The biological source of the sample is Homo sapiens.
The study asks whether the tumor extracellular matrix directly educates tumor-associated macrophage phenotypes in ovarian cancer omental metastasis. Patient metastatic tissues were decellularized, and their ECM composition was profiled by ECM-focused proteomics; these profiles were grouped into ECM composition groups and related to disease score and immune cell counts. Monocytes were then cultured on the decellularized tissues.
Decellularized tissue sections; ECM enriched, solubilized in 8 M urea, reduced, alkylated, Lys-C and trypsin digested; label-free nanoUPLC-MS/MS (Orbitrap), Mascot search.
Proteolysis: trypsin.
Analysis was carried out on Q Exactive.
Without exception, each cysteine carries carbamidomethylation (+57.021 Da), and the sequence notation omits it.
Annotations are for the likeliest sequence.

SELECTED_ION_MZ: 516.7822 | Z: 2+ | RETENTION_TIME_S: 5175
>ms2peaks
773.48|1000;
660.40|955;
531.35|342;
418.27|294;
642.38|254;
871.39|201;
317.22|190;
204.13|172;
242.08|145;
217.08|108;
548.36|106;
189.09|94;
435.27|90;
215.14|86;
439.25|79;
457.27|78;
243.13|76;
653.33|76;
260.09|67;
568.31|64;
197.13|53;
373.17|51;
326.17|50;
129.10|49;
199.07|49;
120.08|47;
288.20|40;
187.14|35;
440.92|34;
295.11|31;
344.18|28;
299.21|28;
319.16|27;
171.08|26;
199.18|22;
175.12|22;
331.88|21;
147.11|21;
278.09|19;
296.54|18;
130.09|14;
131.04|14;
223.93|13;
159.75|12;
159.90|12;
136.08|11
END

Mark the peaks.
y7 773.48, y6 660.40, y5 531.35, y4 418.27, y6-H2O 642.38, y3 317.22, y2 204.13, b2-H2O 242.08, int(LT) 215.14, int(LELT) 457.27, int(EL) 243.13, b2 260.09, int(LT-H2O) 197.13, b3 373.17, y1-H2O 129.10, int(LT-CO) 187.14, y3-H2O 299.21, y1 147.11, y1-NH3 130.09, b1 131.04

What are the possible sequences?
[Carbamyl]-SELELTLGK
Probability correct: 85%

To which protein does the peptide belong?
Plectin (PLEC, Q15149), residues 1202 to 1210.

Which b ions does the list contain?
b1, b2 and b3.